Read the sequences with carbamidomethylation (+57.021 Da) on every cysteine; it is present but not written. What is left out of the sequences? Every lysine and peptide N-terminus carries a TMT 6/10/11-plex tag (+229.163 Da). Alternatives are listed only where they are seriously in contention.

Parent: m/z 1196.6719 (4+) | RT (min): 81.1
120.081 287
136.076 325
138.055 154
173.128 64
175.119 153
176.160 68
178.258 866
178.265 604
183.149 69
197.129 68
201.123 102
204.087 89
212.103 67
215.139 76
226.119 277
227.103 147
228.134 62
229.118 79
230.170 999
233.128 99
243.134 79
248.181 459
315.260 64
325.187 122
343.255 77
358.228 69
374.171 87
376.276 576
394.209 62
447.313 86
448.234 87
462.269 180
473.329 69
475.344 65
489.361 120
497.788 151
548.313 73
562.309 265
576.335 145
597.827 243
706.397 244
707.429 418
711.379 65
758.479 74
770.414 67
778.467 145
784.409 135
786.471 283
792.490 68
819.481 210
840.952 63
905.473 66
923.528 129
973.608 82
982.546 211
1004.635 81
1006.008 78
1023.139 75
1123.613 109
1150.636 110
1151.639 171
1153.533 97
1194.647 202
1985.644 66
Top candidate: QFAPIHAEAPEFIEMSVEQEILVTGIKVVDLLAPYAK
Posterior probability: 0.90
Mods: only the fixed ones; Molecular formula: C214[13C]12H359N46[15N]3O61S; Calculated mass: 4782.6530 Da; Precursor error: +1.1 ppm; Backbone bonds with an ion: 17 of 36; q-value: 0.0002; Measured neutral mass: 4782.658 Da; Order not fixed by the main ion series: F2-A3, P4-I5, P10-F12, M15-L22, T24-D30, P34-Y35
Marked peaks: imm(F) at 120.081, imm(Y) at 136.076, cleaved tag at 230.170, b1 at 358.228, PEF internal at 374.171, y1 at 376.276, y2 at 447.313, b6++ at 462.269, b7++ at 497.788, b8++ at 562.309, b3 at 576.335, b9++ at 597.827, y4 at 707.429, a5 at 758.479, y5 at 778.467, b12++ at 784.409, b5 at 786.471, b13++ at 840.952, b14++ at 905.473, b6 at 923.528, y14++ at 973.608, y7 at 1004.635, y15++ at 1023.139, b8 at 1123.613, b9 at 1194.647

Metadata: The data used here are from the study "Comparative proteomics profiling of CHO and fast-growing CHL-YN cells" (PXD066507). Sample species: Cricetulus griseus. The enzyme used for digestion was trypsin. Data were collected with HCD fragmentation on Orbitrap Fusion Lumos.